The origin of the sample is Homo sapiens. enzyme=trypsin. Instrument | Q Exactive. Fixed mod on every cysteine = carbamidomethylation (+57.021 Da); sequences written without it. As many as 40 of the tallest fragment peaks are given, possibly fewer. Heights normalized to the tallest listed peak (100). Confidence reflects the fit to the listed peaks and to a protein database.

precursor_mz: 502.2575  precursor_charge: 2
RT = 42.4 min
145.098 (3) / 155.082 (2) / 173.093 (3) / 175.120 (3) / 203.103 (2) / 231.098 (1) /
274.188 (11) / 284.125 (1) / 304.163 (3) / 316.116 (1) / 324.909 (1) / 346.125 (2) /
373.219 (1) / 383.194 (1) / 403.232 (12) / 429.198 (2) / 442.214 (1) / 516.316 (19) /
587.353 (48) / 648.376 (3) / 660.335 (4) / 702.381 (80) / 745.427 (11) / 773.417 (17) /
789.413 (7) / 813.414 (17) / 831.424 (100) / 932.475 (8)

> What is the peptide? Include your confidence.
* ATEDALEVR (prob. 99%)

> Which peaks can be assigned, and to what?
831.42 (y7+); 702.38 (y6+); 587.35 (y5+); 516.32 (y4+); 813.41 (y7-H2O+); 403.23 (y3+); 274.19 (y2+); 932.48 (y8+); 145.10 (a2+); 173.09 (b2+); 175.12 (y1+); 155.08 (b2-H2O+); 429.20 (int. EDAL); 203.10 (int. TE-CO); 346.13 (int. TED); 284.13 (b3-H2O+); 316.12 (int. EDA); 231.10 (int. TE)

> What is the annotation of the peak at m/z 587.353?
m/z 587.353, ion y5+, the last 5 residues (ALEVR), charge 1+.